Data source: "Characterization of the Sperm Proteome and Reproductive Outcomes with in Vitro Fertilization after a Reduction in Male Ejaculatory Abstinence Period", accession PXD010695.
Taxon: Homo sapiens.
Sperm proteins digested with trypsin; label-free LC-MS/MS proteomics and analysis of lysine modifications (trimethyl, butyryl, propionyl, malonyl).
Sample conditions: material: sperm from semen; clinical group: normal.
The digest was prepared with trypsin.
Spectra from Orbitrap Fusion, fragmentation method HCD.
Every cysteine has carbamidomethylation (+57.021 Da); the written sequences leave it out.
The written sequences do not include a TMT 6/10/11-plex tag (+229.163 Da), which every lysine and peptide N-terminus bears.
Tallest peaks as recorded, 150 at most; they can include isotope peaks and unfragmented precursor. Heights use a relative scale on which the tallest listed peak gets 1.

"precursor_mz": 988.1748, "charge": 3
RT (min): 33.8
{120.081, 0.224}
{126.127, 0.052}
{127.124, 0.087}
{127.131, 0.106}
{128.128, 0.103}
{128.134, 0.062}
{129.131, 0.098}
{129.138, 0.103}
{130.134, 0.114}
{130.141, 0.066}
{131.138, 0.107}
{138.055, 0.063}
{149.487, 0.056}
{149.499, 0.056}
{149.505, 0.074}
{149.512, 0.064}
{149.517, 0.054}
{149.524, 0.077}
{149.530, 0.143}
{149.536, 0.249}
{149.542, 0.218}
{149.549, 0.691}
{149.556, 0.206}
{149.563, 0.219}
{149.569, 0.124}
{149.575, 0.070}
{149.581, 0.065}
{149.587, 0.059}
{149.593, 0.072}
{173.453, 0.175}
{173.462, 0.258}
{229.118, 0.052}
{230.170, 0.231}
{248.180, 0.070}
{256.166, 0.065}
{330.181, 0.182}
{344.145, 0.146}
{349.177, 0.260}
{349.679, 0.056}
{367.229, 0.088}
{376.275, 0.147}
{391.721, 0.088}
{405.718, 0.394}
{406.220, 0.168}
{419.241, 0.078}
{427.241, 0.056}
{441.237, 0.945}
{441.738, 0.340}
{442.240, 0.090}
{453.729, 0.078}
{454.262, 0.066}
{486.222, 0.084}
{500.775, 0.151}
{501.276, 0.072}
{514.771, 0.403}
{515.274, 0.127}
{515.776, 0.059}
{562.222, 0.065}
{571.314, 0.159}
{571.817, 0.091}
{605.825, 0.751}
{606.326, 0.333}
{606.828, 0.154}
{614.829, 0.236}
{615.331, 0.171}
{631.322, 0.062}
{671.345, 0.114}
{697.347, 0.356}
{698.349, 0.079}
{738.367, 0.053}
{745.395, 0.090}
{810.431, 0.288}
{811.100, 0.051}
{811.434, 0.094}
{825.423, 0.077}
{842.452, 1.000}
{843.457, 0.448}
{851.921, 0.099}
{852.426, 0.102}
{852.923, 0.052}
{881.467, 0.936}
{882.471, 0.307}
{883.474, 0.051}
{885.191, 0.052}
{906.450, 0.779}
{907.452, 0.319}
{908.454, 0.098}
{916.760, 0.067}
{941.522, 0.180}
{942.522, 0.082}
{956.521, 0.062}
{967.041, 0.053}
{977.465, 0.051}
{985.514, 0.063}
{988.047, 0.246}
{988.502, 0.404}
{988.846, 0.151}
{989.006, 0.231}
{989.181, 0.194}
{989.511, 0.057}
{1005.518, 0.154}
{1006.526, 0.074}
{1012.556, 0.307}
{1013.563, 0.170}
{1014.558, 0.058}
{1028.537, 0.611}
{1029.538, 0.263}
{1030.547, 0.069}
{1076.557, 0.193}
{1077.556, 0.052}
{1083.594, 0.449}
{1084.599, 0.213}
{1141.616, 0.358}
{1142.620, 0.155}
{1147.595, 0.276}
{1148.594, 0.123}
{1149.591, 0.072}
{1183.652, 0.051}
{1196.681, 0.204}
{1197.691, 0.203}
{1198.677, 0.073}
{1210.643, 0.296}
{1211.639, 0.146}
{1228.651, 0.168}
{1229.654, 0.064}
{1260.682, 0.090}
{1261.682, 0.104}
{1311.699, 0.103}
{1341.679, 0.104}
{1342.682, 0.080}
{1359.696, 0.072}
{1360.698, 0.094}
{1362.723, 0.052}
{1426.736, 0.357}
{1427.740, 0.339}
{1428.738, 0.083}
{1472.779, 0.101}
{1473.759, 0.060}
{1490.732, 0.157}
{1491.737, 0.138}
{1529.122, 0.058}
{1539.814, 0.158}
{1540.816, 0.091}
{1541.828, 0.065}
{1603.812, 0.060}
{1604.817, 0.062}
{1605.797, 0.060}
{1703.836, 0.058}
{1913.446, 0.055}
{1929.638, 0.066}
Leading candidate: HSQDLAFLSMLN(+0.98)DIAAVPATAM(+15.99)PFR, good
Mods: deamidation on N12 and oxidation on M22
Matched intensity: 75%
Backbone bonds with an ion: 17 of 24
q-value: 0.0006
Species: Homo sapiens
Measured neutral mass: 2961.503 Da
Peak assignments: 120.081 = immonium F, 126.127 = tag reporter, 127.124 = tag reporter, 127.131 = tag reporter, 128.128 = tag reporter, 128.134 = tag reporter, 129.131 = tag reporter, 129.138 = tag reporter, 130.134 = tag reporter, 130.141 = tag reporter, 131.138 = tag reporter, 229.118 = int DL, 230.170 = whole tag, 256.166 = int IAA, 344.145 = int LN(+0.98)D, 349.177 = b4^2+, 349.679 = b4^2+ iso1, 367.229 = b1, 405.718 = b5^2+, 406.220 = b5^2+ iso1, 419.241 = y3, 441.237 = b6^2+, 441.738 = b6^2+ iso1, 442.240 = b6^2+ iso2, 453.729 = y8^2+, 454.262 = b2, 514.771 = b7^2+, 515.274 = b7^2+ iso1, 515.776 = b7^2+ iso2, 571.314 = b8^2+, 571.817 = b8^2+ iso1, 605.825 = b9-H2O^2+, 606.326 = b9-H2O^2+ iso1, 606.828 = b9-H2O^2+ iso2, 614.829 = b9^2+, 615.331 = b9^2+ iso1, 671.345 = b10-H2O^2+, 697.347 = b4, 698.349 = b4 iso1, 738.367 = y6, 745.395 = y7-CH4SO, 810.431 = b5, 811.434 = b5 iso1, 842.452 = y8-CH4SO, 843.457 = y8-CH4SO iso1, 851.921 = b13^2+, 852.426 = b13^2+ iso1, 852.923 = b13^2+ iso2, 881.467 = b6, 882.471 = b6 iso1, 883.474 = b6 iso2, 906.450 = y8, 907.452 = y8 iso1, 908.454 = y8 iso2, 941.522 = y9-CH4SO, 942.522 = y9-CH4SO iso1, 1005.518 = y9, 1006.526 = y9 iso1, 1012.556 = y10-CH4SO, 1013.563 = y10-CH4SO iso1, 1028.537 = b7, 1029.538 = b7 iso1, 1030.547 = b7 iso2, 1076.557 = y10, 1077.556 = y10 iso1, 1083.594 = y11-CH4SO, 1084.599 = y11-CH4SO iso1, 1141.616 = b8, 1142.620 = b8 iso1, 1147.595 = y11, 1148.594 = y11 iso1, 1149.591 = y11 iso2, 1196.681 = y12-CH4SO, 1197.691 = y12-CH4SO iso1, 1210.643 = b9-H2O, 1211.639 = b9-H2O iso1, 1228.651 = b9, 1229.654 = b9 iso1, 1260.682 = y12, 1261.682 = y12 iso1, 1311.699 = y13-CH4SO, 1341.679 = b10-H2O, 1342.682 = b10-H2O iso1, 1359.696 = b10, 1360.698 = b10 iso1, 1426.736 = y14-CH4SO, 1427.740 = y14-CH4SO iso1, 1428.738 = y14-CH4SO iso2, 1472.779 = b11, 1490.732 = y14, 1491.737 = y14 iso1, 1539.814 = y15-CH4SO, 1540.816 = y15-CH4SO iso1, 1541.828 = y15-CH4SO iso2, 1603.812 = y15, 1604.817 = y15 iso1